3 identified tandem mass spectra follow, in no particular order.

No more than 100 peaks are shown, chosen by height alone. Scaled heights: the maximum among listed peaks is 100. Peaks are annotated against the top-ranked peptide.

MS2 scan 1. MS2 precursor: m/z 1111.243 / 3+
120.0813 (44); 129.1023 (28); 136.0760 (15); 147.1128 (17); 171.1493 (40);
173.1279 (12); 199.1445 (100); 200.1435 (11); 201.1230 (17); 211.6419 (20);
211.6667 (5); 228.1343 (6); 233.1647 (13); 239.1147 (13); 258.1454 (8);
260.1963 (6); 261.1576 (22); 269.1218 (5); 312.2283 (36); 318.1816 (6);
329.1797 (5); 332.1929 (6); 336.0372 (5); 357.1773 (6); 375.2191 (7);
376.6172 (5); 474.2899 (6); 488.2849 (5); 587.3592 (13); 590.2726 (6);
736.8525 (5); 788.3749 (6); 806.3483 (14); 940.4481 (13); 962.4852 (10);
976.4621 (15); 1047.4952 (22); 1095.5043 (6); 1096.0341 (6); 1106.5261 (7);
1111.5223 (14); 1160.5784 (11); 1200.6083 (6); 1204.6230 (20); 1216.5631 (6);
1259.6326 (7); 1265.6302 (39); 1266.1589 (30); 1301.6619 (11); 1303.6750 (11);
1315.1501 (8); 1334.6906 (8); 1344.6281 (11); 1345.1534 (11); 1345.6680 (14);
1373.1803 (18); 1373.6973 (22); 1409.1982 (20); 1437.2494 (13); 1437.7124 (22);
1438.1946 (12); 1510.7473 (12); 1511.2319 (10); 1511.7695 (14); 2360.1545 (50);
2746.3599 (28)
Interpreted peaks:
147.1128	y1 +K
261.1576	y2 +N
332.1929	y3 +A
590.2726	y5 +EE
806.3483	y7 +SE
976.4621	y9 +GL
1047.4952	y10 +A
1160.5784	y11 +L
1259.6326	y12 +V
2360.1545	y22
1265.6302	y24(2+) +GI
1373.1803	y27(2+) +GSA
1510.7473	y30(2+) +FGA
199.1445	b2 +VV
312.2283	b3 +I
587.3592	b6 +FGA
129.1023	y1-H2O
171.1493	a2
173.1279	LS-CO internal
201.1230	LS internal
228.1343	GIG internal
258.1454	GLS internal
318.1816	IFG internal
329.1797	SAGI internal
357.1773	DQI internal
120.0813	F immonium
Sequences that fit:
  VVIFGAGSAGIGIADQIRDTMVLAGLSEEEANK (probable)
Mods: none
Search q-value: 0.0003
Protein: NAD-dependent malic enzyme 2 (maeA, P45868)
Protein positions: 318-350
Measured neutral mass: 3330.707 Da

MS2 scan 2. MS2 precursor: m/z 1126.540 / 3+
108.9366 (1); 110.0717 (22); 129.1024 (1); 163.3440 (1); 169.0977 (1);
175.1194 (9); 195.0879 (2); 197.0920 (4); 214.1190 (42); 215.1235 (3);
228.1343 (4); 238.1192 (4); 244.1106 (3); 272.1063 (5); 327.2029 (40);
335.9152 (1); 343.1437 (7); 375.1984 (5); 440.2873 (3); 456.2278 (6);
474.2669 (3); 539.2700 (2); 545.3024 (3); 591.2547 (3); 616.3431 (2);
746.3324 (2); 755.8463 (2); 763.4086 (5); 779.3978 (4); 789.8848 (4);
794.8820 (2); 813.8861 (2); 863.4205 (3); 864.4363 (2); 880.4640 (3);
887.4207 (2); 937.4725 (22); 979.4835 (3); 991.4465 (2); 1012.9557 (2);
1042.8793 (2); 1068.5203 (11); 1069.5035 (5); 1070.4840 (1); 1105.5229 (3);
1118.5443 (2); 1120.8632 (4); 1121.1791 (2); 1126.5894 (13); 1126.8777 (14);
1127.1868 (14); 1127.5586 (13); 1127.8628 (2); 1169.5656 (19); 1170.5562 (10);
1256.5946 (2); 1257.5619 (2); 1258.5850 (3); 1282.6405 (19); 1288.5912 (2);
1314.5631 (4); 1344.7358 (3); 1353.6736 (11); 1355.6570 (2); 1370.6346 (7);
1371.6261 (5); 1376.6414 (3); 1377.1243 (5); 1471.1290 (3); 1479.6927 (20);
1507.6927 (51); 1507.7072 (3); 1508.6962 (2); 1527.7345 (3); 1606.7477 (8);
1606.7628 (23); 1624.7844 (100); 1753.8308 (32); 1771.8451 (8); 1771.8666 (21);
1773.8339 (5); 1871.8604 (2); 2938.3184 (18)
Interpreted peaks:
175.1194	y1 +R
375.1984	y3 +AE
474.2669	y4 +V
545.3024	y5 +A
616.3431	y6 +A
779.3978	y7 +Y
880.4640	y8 +T
937.4725	y9 +G
1068.5203	y10 +M
1169.5656	y11 +T
1282.6405	y12 +L
1353.6736	y13 +A
1527.7345	y14 +C[+71.0371]
1624.7844	y15 +P
1771.8451	y16 +F
1118.5443	y21(2+)
1376.6414	y25(2+)
2938.3184	y27 +GE
214.1190	b2 +VN
327.2029	b3 +L
440.2873	b4 +I
763.4086	b7 +GEH
979.4835	b9 +TD
1256.5946	b11 +YN
1370.6346	b13 +GG
1507.6927	b14 +H
1606.7628	b15 +V
1753.8308	b16 +F
1012.9557	b18(2+) +PC[+71.0371]
863.4205	y8-NH3
755.8463	y14-NH3(2+)
197.0920	b2-NH3
794.8820	b15-H2O(2+)
1479.6927	a14
1120.8632	prec-NH3(3+)
195.0879	GH internal
228.1343	NL internal
244.1106	PC[+71.0371]-CO internal
272.1063	PC[+71.0371] internal
343.1437	PC[+71.0371]A internal
456.2278	PC[+71.0371]AL internal
110.0717	H immonium
215.1235	b2 M+1
1371.6261	b13 M+1
1508.6962	b14 M+1
Sequences that fit:
  VNLIGEHTDYNGGHVFPC[+71.0371]ALTMGTYAAVAER (probable)
Protein: Galactokinase (galK, P39574)
Protein positions: 28-58
Measured neutral mass: 3376.598 Da

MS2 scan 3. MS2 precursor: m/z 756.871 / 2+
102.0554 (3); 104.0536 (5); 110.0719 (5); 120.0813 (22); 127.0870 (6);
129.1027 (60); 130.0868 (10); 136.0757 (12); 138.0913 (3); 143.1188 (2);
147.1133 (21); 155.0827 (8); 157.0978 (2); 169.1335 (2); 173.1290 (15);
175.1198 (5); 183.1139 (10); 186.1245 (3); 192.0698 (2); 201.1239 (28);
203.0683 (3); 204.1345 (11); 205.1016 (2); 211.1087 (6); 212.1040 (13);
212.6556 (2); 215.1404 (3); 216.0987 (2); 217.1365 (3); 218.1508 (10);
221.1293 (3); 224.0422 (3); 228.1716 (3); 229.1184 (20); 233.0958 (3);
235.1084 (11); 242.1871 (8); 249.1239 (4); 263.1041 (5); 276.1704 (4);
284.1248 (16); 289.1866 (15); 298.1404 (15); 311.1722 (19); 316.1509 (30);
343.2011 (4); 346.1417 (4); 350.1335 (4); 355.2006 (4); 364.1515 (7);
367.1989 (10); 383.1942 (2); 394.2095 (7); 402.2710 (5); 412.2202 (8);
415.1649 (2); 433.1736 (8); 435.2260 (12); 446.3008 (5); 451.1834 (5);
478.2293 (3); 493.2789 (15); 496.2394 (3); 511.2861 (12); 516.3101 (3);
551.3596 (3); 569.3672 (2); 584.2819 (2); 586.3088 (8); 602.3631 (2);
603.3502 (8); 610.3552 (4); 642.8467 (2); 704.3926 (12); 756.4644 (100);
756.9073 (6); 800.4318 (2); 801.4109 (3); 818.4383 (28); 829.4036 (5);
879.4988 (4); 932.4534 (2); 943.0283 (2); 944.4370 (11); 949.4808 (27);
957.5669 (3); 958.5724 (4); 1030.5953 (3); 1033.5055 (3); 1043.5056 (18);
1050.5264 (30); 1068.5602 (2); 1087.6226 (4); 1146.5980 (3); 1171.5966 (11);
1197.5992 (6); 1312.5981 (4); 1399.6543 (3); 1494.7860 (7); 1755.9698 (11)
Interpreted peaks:
147.1133	y1 +K
218.1508	y2 +A
289.1866	y3 +A
402.2710	y4 +I
516.3101	y5 +N
603.3502	y6 +S
704.3926	y7 +T
818.4383	y8 +N
949.4808	y9 +M
1050.5264	y10 +T
1197.5992	y11 +F
1399.6543	y13 +SD
201.1239	b2 +LS
316.1509	b3 +D
129.1027	y1-H2O
130.0868	y1-NH3
800.4318	y8-H2O
801.4109	y8-NH3
932.4534	y9-NH3
1033.5055	y10-NH3
183.1139	b2-H2O
298.1404	b3-H2O
173.1290	a2
203.0683	SD internal
205.1016	TM-CO internal
216.0987	NT internal
221.1293	FT-CO internal
233.0958	TM internal
235.1084	DF-CO internal
249.1239	FT internal
263.1041	DF internal
346.1417	DFT-H2O internal
350.1335	SDF internal
364.1515	DFT internal
451.1834	SDFT internal
104.0536	M immonium
120.0813	F immonium
Sequences that fit:
  LSDFTMNTSNIAAK (confident)
Mods: none
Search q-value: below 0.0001
Protein: Putative aldehyde dehydrogenase AldX (aldX, P46329)
Protein positions: 143-156
Measured neutral mass: 1511.727 Da

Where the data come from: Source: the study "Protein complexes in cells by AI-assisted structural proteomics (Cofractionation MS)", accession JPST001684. Sample: Bacillus subtilis subsp. subtilis str. 168. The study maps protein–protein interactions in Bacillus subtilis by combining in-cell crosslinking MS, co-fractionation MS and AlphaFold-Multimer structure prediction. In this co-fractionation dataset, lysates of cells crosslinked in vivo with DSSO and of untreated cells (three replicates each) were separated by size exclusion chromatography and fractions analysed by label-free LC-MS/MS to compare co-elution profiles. The peptides result from digestion with trypsin. The mass spectrometer was Q Exactive.